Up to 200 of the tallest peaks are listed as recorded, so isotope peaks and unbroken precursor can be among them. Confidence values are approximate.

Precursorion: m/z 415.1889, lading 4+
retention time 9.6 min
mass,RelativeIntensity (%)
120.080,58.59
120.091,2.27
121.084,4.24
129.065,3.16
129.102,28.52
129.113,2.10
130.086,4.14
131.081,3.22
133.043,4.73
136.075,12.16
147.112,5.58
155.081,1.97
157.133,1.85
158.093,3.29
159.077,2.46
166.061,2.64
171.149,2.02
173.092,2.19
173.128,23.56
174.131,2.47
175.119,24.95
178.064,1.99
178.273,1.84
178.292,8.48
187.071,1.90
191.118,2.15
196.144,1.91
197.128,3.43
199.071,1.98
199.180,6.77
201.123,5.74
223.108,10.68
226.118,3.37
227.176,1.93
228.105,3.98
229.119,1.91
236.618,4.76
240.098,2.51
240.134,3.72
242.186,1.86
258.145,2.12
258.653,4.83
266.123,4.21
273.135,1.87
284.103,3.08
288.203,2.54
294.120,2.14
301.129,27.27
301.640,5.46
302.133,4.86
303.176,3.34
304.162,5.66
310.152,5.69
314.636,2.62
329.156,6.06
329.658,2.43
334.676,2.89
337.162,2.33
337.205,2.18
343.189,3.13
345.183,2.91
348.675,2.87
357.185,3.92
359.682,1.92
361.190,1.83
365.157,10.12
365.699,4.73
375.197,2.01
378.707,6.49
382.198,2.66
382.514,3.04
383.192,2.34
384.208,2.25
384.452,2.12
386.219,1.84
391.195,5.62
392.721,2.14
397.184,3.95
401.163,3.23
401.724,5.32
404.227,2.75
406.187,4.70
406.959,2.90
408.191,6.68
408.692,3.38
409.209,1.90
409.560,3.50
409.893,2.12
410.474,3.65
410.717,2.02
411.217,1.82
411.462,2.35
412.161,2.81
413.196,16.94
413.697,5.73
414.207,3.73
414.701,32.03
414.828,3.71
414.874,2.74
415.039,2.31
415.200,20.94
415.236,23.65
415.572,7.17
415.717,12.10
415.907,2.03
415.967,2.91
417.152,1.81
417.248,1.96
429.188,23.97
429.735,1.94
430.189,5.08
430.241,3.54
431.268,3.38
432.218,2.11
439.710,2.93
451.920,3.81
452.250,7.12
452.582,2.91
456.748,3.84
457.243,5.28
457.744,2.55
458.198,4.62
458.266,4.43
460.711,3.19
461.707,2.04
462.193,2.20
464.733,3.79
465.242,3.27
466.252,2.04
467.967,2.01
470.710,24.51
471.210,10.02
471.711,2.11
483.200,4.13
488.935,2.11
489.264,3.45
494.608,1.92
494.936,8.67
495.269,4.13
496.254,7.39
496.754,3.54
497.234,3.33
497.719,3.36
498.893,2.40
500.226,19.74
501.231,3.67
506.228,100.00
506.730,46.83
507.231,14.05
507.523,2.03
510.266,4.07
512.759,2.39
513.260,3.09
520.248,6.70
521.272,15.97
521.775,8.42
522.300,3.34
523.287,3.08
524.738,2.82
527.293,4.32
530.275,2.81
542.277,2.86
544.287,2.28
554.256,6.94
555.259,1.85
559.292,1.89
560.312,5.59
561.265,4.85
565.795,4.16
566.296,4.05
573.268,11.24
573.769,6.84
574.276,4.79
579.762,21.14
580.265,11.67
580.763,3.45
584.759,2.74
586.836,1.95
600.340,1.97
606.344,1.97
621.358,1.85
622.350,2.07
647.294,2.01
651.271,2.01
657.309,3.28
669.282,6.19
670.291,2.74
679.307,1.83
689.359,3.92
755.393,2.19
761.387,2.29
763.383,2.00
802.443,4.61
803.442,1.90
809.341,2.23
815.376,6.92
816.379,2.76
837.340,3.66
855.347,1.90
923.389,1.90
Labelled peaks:
175.119 → y(1) +R
304.162 → y(2) +E
391.195 → y(3) +S
554.256 → y(4) +Y
669.282 → y(5) +D
413.196 → y(6)++ +R
470.710 → y(7)++ +D
506.228 → y(8)++ +A
579.762 → y(9)++ +F
679.307 → y(11)++ +QA
498.893 → y(12)+++ +H
301.129 → b(2) +YH
429.188 → b(3) +Q
500.226 → b(4) +A
647.294 → b(5) +F
158.093 → y(1)-NH3
651.271 → y(5)-H2O
923.389 → y(7)-NH3
461.707 → y(7)-H2O++
462.193 → y(7)-NH3++
497.719 → y(8)-NH3++
412.161 → b(3)-NH3
483.200 → b(4)-NH3
273.135 → a(2)
159.077 → int. AD-CO
187.071 → int. AD
266.123 → int. HQ
337.162 → int. HQA
458.198 → int. ADRD
120.080 → imm(F)
129.113 → imm(R)
136.075 → imm(Y)
121.084 → imm(F) 13C
302.133 → b(2) 13C
413.697 → y(6)++ 13C
430.189 → b(3) 13C
471.210 → y(7)++ 13C
471.711 → y(7)++ 13C2
501.231 → b(4) 13C
506.730 → y(8)++ 13C
507.231 → y(8)++ 13C2
555.259 → y(4) 13C
580.265 → y(9)++ 13C
580.763 → y(9)++ 13C2
670.291 → y(5) 13C
Top hit: YHQAFADRDYSER (confidence 99%)
Formula: C72H100N22O24 | Share of listed intensity explained: 43% | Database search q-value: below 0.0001 | Species: Mus musculus | Neutral mass: 1656.726 Da

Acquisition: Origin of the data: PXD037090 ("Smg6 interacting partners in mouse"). Source organism: Mus musculus. Recorded for this sample: material: chromatoid body from testis; genotype: control (Smg6 floxed, Ngn3-Cre negative); extract: DDX4 immunoprecipitation (chromatoid body isolation). The peptides result from digestion with trypsin. Acquisition details: instrument LTQ Orbitrap Elite, fragmentation HCD.